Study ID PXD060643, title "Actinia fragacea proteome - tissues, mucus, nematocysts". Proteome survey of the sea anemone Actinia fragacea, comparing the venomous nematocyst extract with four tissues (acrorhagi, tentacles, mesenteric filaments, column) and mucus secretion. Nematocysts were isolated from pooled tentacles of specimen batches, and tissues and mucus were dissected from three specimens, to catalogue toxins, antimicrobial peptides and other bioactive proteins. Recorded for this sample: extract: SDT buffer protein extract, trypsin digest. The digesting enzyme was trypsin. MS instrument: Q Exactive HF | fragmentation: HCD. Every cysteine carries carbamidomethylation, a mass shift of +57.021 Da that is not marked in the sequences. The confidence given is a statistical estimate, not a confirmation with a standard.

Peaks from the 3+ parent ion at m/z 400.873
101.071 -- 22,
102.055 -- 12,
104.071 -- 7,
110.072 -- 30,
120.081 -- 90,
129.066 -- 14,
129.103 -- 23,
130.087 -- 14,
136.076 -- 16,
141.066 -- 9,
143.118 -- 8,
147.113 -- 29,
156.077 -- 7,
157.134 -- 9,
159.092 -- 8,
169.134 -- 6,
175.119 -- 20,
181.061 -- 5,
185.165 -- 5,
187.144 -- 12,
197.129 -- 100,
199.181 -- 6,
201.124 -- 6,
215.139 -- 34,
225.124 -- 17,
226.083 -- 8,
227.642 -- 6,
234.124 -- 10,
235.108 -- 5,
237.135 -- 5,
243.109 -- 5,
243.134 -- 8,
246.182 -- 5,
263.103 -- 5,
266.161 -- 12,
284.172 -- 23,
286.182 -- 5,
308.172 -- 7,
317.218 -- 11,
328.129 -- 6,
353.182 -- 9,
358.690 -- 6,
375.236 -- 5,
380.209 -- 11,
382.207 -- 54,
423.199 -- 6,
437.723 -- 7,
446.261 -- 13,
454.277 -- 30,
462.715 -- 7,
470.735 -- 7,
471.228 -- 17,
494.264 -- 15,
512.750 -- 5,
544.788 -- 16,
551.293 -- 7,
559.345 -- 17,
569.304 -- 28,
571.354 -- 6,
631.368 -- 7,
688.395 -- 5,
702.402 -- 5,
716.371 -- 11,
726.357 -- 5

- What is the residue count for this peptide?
  10 residues long.

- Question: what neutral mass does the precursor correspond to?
  A neutral mass of 1199.597 Da follows from (m/z − 1.00728) × 3.

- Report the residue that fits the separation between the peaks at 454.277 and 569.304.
  The peaks are 115.027 apart, matching aspartate (D) with residue mass 115.027.

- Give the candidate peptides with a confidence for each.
  ELQNFDGLHK (very high)

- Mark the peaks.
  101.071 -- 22 [imm. Q],
102.055 -- 12 [a1],
104.071 -- 7 [unknown],
110.072 -- 30 [imm. H],
120.081 -- 90 [imm. F],
129.066 -- 14 [unknown],
129.103 -- 23 [y1-H2O],
130.087 -- 14 [y1-NH3],
136.076 -- 16 [unknown],
141.066 -- 9 [unknown],
143.118 -- 8 [unknown],
147.113 -- 29 [y1],
156.077 -- 7 [unknown],
157.134 -- 9 [unknown],
159.092 -- 8 [unknown],
169.134 -- 6 [unknown],
175.119 -- 20 [unknown],
181.061 -- 5 [unknown],
185.165 -- 5 [unknown],
187.144 -- 12 [unknown],
197.129 -- 100 [unknown],
199.181 -- 6 [unknown],
201.124 -- 6 [unknown],
215.139 -- 34 [a2],
225.124 -- 17 [b2-H2O],
226.083 -- 8 [unknown],
227.642 -- 6 [y4²⁺],
234.124 -- 10 [unknown],
235.108 -- 5 [int. FD-CO],
237.135 -- 5 [unknown],
243.109 -- 5 [int. QN],
243.134 -- 8 [b2],
246.182 -- 5 [unknown],
263.103 -- 5 [int. FD],
266.161 -- 12 [y2-H2O],
284.172 -- 23 [y2],
286.182 -- 5 [unknown],
308.172 -- 7 [int. GLH],
317.218 -- 11 [unknown],
328.129 -- 6 [unknown],
353.182 -- 9 [b3-H2O],
358.690 -- 6 [y6²⁺],
375.236 -- 5 [unknown],
380.209 -- 11 [unknown],
382.207 -- 54 [unknown],
423.199 -- 6 [int. DGLH],
437.723 -- 7 [unknown],
446.261 -- 13 [unknown],
454.277 -- 30 [y4],
462.715 -- 7 [unknown],
470.735 -- 7 [y8-H2O²⁺],
471.228 -- 17 [y8-NH3²⁺],
494.264 -- 15 [unknown],
512.750 -- 5 [unknown],
544.788 -- 16 [unknown],
551.293 -- 7 [y5-H2O],
559.345 -- 17 [unknown],
569.304 -- 28 [y5],
571.354 -- 6 [unknown],
631.368 -- 7 [unknown],
688.395 -- 5 [unknown],
702.402 -- 5 [unknown],
716.371 -- 11 [y6],
726.357 -- 5 [unknown]

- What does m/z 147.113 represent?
  You are looking at y1 at m/z 147.113, which corresponds to the last residue (K), charge 1+.

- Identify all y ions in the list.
  y1, y2, y4, y5 and y6.